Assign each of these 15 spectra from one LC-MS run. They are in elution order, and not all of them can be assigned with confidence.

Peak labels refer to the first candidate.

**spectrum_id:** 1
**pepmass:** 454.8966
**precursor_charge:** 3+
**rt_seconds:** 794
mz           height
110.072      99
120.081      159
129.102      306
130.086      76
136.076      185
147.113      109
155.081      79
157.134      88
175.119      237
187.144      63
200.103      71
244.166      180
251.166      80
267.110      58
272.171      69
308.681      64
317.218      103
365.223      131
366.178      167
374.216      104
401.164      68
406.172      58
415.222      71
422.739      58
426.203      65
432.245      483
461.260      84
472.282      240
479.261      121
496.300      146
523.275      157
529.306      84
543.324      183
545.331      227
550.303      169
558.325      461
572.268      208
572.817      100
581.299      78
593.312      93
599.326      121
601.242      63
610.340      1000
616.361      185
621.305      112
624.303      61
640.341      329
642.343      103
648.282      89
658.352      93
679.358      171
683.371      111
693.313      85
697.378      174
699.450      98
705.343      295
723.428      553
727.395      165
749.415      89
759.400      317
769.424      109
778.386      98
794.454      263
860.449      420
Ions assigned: y1 +K = 147.113; y3 +GL = 317.218; y4 +N(deam) = 432.245; y5 +I = 545.331; y6 +A = 616.361; y6++ = 308.681; y1-H2O = 129.102; y1-NH3 = 130.086; y4-NH3 = 415.222; y7-NH3 = 727.395; b4-H2O = 401.164; b6-H2O = 601.242
Proposed sequence: TTSEAEQAIN(deam)GLK (strong)
Intensity explained: 18% | Bond coverage: 5 of 12

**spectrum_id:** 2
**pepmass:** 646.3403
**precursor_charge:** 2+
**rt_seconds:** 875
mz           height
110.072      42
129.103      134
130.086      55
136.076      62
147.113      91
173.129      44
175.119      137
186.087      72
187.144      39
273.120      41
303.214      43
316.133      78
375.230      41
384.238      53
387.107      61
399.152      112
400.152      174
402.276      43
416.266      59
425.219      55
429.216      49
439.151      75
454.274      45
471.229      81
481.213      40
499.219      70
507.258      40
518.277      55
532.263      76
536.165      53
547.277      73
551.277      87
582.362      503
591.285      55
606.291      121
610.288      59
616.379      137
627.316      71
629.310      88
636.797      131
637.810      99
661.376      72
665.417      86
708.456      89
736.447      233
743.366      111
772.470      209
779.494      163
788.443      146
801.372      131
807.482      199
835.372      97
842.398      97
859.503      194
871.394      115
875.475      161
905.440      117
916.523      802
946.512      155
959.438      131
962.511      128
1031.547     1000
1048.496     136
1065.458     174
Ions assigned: y1 +K = 147.113; y4 +AAL = 402.276; y8 = 788.443; y9 +S = 875.475; y10 +A = 946.512; b2 +AN = 186.087; b11 = 959.438; y1-H2O = 129.103; y1-NH3 = 130.086; b10-NH3 = 871.394
Proposed sequence: ANASASASEVAALK at M+2 (strong)
Intensity explained: 13% | Bond coverage: 7 of 13 | Protein match: Uncharacterized protein (PPAR00522_LOCUS17300, A0A7S0YN40)

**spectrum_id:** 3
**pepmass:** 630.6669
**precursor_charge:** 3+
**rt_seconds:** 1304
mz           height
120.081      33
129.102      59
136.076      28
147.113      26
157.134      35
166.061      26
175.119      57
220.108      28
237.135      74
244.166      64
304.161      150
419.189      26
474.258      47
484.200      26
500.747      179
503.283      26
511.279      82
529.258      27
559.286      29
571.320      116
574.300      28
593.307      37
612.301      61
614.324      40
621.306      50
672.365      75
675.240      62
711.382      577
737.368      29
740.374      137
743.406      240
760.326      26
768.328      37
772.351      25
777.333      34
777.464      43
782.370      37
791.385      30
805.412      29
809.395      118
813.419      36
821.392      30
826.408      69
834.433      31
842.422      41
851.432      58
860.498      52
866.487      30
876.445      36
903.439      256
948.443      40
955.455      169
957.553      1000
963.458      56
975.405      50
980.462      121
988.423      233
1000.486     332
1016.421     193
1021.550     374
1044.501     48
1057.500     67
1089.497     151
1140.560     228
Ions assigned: y1 +R = 175.119; y4 +IYY = 614.324; y5 +P = 711.382; y6 +D = 826.408; y7 +E = 955.455; y9 +GK = 1140.560; y6-NH3 = 809.395; imm. F = 120.081; imm. Y = 136.076
Proposed sequence: KTTGITFGKEDPIYYR at M+1 (strong)
Intensity explained: 20% | Bond coverage: 6 of 15

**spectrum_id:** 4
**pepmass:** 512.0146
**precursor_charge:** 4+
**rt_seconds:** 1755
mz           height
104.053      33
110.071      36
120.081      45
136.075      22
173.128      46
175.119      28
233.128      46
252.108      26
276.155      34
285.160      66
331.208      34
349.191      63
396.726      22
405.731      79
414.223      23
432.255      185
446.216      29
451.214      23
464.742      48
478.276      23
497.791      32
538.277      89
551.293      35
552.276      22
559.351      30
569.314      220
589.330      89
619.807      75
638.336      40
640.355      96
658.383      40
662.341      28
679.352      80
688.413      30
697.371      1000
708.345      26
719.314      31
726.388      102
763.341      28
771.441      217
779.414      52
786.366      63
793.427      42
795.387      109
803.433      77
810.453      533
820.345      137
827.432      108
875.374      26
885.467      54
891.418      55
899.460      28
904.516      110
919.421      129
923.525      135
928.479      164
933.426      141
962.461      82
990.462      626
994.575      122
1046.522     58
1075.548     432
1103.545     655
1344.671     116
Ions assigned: y1 +R = 175.119; y3 +VG = 331.208; y4 +T = 432.255; y5 +H = 569.314; y5++ = 285.160; y6 +A = 640.355; y7 +G = 697.371; y7++ = 349.191; y7+++ = 233.128; y8 +I = 810.453; y8++ = 405.731; y10 +AL = 994.575; y10++ = 497.791; y18+++ = 638.336; y5-H2O++ = 276.155; y8-NH3 = 793.427; y8-H2O++ = 396.726; y12-NH3++ = 589.330; imm. M = 104.053; imm. H = 110.071; imm. F = 120.081
Proposed sequence: MGFNDRETVALIGAHTVGR at M+1 (very strong)
Intensity explained: 39% | Bond coverage: 9 of 18 | Protein match: Cytochrome c peroxidase, mitochondrial (PPAR00522_LOCUS15961, A0A7S0V7B4)

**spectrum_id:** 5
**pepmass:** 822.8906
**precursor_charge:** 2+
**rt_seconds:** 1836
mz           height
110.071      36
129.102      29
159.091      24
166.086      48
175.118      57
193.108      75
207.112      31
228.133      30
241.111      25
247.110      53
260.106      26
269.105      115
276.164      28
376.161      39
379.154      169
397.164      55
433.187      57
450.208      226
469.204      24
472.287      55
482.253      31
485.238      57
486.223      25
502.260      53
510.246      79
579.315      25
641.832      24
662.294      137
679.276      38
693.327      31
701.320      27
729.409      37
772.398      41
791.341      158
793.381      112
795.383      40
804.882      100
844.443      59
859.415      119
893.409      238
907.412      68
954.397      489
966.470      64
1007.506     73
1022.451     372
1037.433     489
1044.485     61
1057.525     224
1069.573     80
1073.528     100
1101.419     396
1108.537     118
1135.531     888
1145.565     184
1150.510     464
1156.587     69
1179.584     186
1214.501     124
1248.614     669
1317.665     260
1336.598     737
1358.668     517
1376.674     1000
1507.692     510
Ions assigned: y1 +R = 175.118; y3 +GW(diox) = 450.208; y5 +ND = 679.276; y7 +TI = 893.409; y8 +E = 1022.451; y9 +I = 1135.531; y10 +I = 1248.614; y11 +Q = 1376.674; b2 +HM = 269.105; b3 +Q = 397.164; b4 +I = 510.246; y2-NH3 = 376.161; y11-H2O = 1358.668; b3-H2O = 379.154; a2 = 241.111; a4 = 482.253; int. IN = 228.133; int. MQ = 260.106; imm. H = 110.071; imm. W = 159.091
Proposed sequence: HMQIIETINDGW(diox)R (strong)
Intensity explained: 43% | Bond coverage: 8 of 12 | Protein match: Alpha-1,4 glucan phosphorylase (PPAR00522_LOCUS10682, A0A7S0V133)

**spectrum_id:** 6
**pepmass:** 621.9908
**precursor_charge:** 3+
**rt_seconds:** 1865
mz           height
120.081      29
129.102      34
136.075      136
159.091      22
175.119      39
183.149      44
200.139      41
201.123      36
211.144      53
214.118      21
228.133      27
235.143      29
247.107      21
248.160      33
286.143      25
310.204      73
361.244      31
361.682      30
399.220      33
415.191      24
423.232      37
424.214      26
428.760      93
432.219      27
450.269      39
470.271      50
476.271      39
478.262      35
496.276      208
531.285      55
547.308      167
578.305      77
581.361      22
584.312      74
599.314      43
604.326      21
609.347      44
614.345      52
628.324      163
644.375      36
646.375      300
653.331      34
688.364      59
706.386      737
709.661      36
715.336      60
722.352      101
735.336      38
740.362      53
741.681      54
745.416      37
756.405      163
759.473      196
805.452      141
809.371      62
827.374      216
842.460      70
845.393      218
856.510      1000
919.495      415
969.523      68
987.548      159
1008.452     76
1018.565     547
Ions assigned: nothing assigned
Proposed sequence: no confident match

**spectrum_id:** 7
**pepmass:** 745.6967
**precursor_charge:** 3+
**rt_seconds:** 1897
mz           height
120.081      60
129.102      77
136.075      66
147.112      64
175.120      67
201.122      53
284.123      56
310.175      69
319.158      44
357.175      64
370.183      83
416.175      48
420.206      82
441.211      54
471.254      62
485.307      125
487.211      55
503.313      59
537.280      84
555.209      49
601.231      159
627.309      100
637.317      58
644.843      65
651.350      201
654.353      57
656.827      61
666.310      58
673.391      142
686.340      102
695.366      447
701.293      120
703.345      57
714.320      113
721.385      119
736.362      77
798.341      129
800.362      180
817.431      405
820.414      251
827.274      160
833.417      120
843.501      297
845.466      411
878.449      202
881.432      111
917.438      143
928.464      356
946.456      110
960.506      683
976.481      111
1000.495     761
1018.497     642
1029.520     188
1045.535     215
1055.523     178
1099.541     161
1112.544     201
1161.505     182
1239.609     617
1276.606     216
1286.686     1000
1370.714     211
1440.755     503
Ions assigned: y1 +K = 147.112; y5 = 503.313; y9 = 845.466; y10 +D = 960.506; y14++ = 644.843; y20++ = 946.456; b13 = 1161.505; y1-H2O = 129.102; y5-H2O = 485.307
Proposed sequence: GAVDGTTDTQSGAIDGGDLTAALK at M+1 (strong)
Intensity explained: 15% | Bond coverage: 7 of 23 | Protein match: Brix domain-containing protein (PPAR00522_LOCUS14066, A0A7S0V488)

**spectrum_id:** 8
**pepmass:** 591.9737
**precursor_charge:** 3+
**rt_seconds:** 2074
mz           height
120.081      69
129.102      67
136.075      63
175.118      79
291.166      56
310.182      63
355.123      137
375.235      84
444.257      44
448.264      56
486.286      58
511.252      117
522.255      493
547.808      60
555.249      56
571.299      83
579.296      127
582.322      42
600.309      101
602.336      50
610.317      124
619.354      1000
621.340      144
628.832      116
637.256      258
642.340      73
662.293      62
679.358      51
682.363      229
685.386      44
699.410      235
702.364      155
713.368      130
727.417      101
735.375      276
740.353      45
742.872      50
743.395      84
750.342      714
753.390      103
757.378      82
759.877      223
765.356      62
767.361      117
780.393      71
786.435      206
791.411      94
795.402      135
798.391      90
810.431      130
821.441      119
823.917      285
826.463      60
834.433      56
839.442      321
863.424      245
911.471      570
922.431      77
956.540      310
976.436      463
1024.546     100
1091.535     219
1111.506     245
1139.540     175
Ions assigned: y3 +SGK = 291.166; y6 +N(deam)C(cam)A = 637.256; y7 +L = 750.342; y8 +I = 863.424; y10 +DL = 1091.535; b8 = 798.391; b9 +L = 911.471; b10 +I = 1024.546; y1-H2O = 129.102; b8-H2O = 780.393; int. PAGDKL = 582.322
Proposed sequence: TPAGDKLDLILN(deam)C(cam)ASGK (strong)
Intensity explained: 23% | Bond coverage: 6 of 16 | Protein match: Enoyl reductase (ER) domain-containing protein (PPAR00522_LOCUS15430, A0A7S0VAU5)

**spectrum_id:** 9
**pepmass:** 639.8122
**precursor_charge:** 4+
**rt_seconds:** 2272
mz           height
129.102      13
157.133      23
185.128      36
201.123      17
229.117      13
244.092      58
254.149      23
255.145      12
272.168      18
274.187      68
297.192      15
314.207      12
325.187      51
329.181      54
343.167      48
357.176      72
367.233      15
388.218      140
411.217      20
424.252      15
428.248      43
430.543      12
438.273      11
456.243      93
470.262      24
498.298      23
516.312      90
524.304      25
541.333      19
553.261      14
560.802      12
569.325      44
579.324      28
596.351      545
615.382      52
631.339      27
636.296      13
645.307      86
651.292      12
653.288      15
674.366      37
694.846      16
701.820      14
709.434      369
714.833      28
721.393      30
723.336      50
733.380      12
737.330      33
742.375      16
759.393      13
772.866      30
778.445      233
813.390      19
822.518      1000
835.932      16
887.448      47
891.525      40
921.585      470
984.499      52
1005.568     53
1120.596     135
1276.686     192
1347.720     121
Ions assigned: y2 +VR = 274.187; y5 +EID = 631.339; y6 +Q = 759.393; y8 +GA = 887.448; y9 +P = 984.499; b11++ = 653.288; b12++ +P = 701.820; b13++ +A = 737.330; y6-NH3 = 742.375
Proposed sequence: GSPLEKYEYTVPAVPGAQEIDVR with a calcium ion in place of two protons (+37.947 Da); the site is not settled (weak)

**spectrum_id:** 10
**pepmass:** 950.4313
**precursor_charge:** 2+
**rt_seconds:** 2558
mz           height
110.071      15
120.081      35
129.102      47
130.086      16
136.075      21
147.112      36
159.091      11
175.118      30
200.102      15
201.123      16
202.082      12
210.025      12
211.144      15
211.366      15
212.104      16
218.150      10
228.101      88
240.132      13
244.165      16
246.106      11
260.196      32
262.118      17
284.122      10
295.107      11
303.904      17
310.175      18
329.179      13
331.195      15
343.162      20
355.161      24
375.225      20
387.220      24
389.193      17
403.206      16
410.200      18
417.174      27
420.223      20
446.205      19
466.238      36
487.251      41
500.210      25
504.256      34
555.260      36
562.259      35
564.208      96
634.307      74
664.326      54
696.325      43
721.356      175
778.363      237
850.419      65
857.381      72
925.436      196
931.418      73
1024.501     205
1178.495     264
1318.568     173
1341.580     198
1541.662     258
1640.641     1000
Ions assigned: y1 +K = 147.112; y2 +Y = 310.175; y5 +PEQ = 664.326; y6 +G = 721.356; y7 +G = 778.363; y8 +F = 925.436; y9 +V = 1024.501; b2 +QA = 200.102; b10 = 1178.495; y1-H2O = 129.102; y1-NH3 = 130.086; y3-H2O = 420.223; b4-NH3 = 417.174; b5-NH3 = 564.208; int. FGG = 262.118; int. GPE = 284.122; int. PEQ = 355.161; imm. F = 120.081; imm. Y = 136.075
Proposed sequence: QASFM(ox)MYVFGGPEQYK at M+1 (strong)
Intensity explained: 36% | Bond coverage: 8 of 15 | Protein match: Group 1 truncated hemoglobin (PPAR00522_LOCUS21162, A0A7S0VKG0)

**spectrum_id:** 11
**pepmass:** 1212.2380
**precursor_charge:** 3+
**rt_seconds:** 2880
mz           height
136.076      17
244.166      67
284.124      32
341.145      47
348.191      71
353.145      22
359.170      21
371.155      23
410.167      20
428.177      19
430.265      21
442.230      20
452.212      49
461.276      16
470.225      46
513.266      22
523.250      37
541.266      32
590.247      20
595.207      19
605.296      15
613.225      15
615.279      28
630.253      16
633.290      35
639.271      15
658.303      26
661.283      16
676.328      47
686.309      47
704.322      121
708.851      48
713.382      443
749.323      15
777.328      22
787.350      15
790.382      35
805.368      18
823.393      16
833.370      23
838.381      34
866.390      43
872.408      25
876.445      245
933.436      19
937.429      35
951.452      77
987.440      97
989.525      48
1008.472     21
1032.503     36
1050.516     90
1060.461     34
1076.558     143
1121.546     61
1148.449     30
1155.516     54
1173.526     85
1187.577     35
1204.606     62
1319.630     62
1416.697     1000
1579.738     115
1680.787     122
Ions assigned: y2 +PK = 244.166; y4 +SV = 430.265; y7 +PAD = 713.382; y8 +Y = 876.445; y9 +L = 989.525; y10 +S = 1076.558; y11 +Q = 1204.606; y12 +D = 1319.630; y13 +P = 1416.697; y13++ = 708.851; y14 +Y = 1579.738; y14++ = 790.382; y15 +T = 1680.787; b3 +AIY = 348.191; b4 +L = 461.276; b7 +SGW(diox) = 823.393; b8 +Q = 951.452; b9 +V = 1050.516; b10 +A = 1121.546; y11-NH3 = 1187.577; b8-H2O = 933.436; b9-H2O = 1032.503; int. PAD = 284.124; int. PDQ = 341.145; int. PADS = 371.155; int. PDQS = 428.177; int. PADSV = 470.225; int. PDQSLY = 704.322; imm. Y = 136.076
Proposed sequence: AIYLSGW(diox)QVAGDNNSAFQTYPDQSLYPADSVPK (strong)
Intensity explained: 75% | Bond coverage: 17 of 32 | Protein match: isocitrate lyase (PPAR00522_LOCUS6380, A0A7S0UV70)

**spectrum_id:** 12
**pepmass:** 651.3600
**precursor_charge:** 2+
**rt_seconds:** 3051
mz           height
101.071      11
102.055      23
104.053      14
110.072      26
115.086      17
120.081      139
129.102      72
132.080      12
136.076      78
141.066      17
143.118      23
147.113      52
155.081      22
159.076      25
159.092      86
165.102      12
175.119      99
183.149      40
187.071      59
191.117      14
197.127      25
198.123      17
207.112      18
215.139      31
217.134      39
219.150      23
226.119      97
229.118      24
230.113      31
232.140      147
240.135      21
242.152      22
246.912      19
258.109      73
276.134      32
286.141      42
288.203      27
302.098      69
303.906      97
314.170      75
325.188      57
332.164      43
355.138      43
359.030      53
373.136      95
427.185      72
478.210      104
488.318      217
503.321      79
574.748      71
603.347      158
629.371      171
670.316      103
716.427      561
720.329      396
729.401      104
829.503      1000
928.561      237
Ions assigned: y1 +R = 175.119; y2 +I = 288.203; y4 +SL = 488.318; y5 +D = 603.347; y6 +I = 716.427; y7 +L = 829.503; b2 +AD = 187.071; b3 +A = 258.109; b4 +D = 373.136; a2 = 159.076; a3 = 230.113; int. ID = 229.118; int. ADV = 286.141; int. DAD = 302.098
Proposed sequence: ADADVLIDSLIR at M+1 (very strong)
Intensity explained: 46% | Bond coverage: 9 of 11 | Protein match: Uncharacterized protein (PPAR00522_LOCUS20349, A0A7S0VM94)

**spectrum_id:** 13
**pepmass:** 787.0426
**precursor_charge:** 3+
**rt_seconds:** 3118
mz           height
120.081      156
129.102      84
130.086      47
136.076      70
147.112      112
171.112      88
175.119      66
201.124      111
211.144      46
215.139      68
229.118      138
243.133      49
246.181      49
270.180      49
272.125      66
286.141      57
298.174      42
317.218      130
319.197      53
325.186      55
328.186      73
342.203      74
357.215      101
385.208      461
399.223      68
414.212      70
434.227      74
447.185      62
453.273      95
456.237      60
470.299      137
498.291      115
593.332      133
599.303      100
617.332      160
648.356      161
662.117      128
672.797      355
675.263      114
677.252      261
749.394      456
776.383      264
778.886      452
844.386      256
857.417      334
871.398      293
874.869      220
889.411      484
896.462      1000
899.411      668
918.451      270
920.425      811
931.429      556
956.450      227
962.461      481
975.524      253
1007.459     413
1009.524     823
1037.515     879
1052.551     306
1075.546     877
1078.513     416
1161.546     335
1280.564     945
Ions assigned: y1 +K = 147.112; y2 +V = 246.181; y3 +A = 317.218; y5 +FE = 593.332; y8 +PDD = 920.425; y9 +S = 1007.459; y10 +A = 1078.513; y16++ = 874.869; y17++ +I = 931.429; b2 +LG = 171.112; b3 +V = 270.180; b4 +D = 385.208; b5 +I = 498.291; b10 = 1037.515; y1-H2O = 129.102; y1-NH3 = 130.086; y11-CH4SO = 1161.546; y17-CH4SO++ = 899.411; a4 = 357.215; a5 = 470.299; a10 = 1009.524; int. GVD = 272.125; int. VDI = 328.186; int. DII = 342.203; int. PDDFEA = 675.263; imm. F = 120.081
Proposed sequence: LGVDIIEAGFPM(ox)ASPDDFEAVK + a sodium ion in place of a proton (+21.982 Da) (site open) (strong)
Protein match: 2-isopropylmalate synthase (PPAR00522_LOCUS18002, A0A7S0VD69)

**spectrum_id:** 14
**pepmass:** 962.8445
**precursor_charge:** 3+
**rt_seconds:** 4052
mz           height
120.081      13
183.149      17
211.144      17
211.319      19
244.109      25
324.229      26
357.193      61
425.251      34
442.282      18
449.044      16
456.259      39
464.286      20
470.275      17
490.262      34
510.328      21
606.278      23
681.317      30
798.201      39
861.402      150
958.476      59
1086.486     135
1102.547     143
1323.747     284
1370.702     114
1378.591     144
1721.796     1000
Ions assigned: y4 = 490.262; y9 = 1086.486; y11 +YE = 1378.591; y14 +PFV = 1721.796; y14++ = 861.402; b2 +GW = 244.109; b3 +L = 357.193; b4 +V = 456.259; int. LP-CO = 183.149; int. LP = 211.144; int. LLP = 324.229; imm. F = 120.081
Proposed sequence: GWLVLLPILSAPFVYEHC(cam)IADDVTR at M+2 (strong)
Intensity explained: 67% | Bond coverage: 7 of 24 | Protein match: Uncharacterized protein (PPAR00522_LOCUS15330, A0A7S0YPK2)

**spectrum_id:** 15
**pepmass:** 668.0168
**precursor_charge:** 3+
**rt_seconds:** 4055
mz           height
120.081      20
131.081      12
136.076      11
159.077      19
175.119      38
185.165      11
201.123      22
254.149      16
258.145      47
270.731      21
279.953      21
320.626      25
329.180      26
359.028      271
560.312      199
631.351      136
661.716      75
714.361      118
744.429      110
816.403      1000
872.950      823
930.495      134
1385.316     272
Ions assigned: y1 +R = 175.119; y5 = 560.312; y6 +A = 631.351; y7 +L = 744.429; y14++ = 714.361; y16++ +GF = 816.403; y17++ +L = 872.950; b2 +SA = 159.077; b3 +V = 258.145; a2 = 131.081; int. SL = 201.123; int. GSLA = 329.180; imm. F = 120.081
Proposed sequence: SAVLGFFGSLAADLASNALR and a sodium ion in place of a proton (+21.982 Da), position not fixed by the fragments (weak)

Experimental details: Organism(s): Polytomella sp. SAG 198.80. Experimental condition: strain: SAG 198.80; material: cells; medium: HBP medium with butyrate (1 gC/L); time: exponential growth phase. Protein digestion was performed with trypsin. Instrument used: Q Exactive HF.